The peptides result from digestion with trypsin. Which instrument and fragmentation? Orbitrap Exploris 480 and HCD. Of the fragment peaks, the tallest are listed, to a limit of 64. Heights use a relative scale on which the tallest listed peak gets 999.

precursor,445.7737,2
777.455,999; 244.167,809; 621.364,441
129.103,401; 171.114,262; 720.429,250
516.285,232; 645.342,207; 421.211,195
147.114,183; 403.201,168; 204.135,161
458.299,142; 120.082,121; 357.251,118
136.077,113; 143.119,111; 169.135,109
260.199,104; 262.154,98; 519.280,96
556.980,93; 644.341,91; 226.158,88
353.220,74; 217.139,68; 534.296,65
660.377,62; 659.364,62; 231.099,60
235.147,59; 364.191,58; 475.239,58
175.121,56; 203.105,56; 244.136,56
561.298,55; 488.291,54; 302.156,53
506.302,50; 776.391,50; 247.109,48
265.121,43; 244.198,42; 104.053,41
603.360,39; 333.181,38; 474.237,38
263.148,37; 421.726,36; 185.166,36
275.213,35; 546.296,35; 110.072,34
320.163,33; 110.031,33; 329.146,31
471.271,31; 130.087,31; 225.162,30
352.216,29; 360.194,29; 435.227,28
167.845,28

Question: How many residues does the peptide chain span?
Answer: Residue count: 8.

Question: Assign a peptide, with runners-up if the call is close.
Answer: IGVYTLPK
Posterior probability: 99%

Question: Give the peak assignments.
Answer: 777.455: y7; 244.167: y2; 621.364: y5; 129.103: y1-H2O; 171.114: b2; 720.429: y6; 516.285: b5-H2O; 421.211: internal GVYT; 147.114: y1; 458.299: y4; 357.251: y3; 136.077: Imm-Y; 143.119: a2; 226.158: y2-H2O; 534.296: b5; 364.191: internal VYT; 506.302: a5; 247.109: internal YT-H2O; 265.121: internal YT; 603.360: y5-H2O; 320.163: internal GVY; 130.087: y1-NH3

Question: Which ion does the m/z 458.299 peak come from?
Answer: m/z 458.299 is identified as y4, representing the last 4 residues (TLPK), charge 1+.

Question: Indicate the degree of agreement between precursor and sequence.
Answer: Calculated m/z 445.7709 implies an error of +6.2 ppm.

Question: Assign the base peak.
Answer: m/z 777.455 is identified as y7, representing the last 7 residues (GVYTLPK), charge 1+.

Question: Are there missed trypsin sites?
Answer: No site was missed.